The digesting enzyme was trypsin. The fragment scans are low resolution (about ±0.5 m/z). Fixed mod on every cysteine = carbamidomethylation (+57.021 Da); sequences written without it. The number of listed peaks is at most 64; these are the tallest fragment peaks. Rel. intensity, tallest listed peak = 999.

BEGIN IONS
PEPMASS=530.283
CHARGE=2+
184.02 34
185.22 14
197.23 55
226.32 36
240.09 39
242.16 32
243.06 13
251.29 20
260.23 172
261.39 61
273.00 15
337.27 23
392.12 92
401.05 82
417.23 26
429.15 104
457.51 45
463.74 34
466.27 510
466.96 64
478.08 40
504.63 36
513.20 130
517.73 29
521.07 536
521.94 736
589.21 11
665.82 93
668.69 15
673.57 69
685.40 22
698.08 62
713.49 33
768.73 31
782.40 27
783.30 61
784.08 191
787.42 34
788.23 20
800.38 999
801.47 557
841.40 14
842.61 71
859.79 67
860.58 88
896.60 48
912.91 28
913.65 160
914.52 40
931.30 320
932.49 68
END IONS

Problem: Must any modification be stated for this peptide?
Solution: No modification to report.

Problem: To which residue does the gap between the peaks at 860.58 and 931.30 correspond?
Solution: The interval measures 70.72 and matches alanine (A), residue mass 71.04.

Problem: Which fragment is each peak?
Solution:
ion	m/z
y2	260.23
y7	860.58
y8	931.30
y8++	466.27
b6	685.40
b7	800.38
b7++	401.05
b8	913.65
y2-H2O	242.16
b3-NH3	240.09
b7-H2O	782.40
b7-NH3	783.30
p-H2O++	521.07
b7 isotope	801.47
y8 isotope	932.49

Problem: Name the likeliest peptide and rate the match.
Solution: KAGQHYDLK
Confidence: near certain
Alternatives: -

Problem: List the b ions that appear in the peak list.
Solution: b6, b7 and b8.